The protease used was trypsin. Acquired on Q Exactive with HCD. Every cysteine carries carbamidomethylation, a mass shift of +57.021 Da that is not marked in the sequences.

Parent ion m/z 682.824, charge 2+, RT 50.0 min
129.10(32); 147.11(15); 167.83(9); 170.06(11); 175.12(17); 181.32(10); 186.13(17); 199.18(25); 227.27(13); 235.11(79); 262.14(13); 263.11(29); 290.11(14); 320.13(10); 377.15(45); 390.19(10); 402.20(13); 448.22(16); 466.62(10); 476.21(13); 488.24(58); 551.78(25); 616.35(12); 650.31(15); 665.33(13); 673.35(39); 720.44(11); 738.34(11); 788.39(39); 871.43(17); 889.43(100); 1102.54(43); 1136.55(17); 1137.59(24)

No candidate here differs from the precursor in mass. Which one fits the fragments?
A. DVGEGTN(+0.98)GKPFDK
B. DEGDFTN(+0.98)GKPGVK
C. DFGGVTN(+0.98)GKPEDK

C. b and y ion matches: 2 for A, 1 for B and 12 for C.

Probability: 99%
Explained peaks:
y1 147.11
y2 262.14
y4 488.24
y6 673.35
y7 788.39
y8 889.43
y11 1102.54
y11^2+ 551.78
b2 263.11
b3 320.13
b4 377.15
b5 476.21
y1-H2O 129.10
y8-H2O 871.43
a2 235.11
a5 448.22
int(GK) 186.13
int(TN(+0.98)GK) 402.20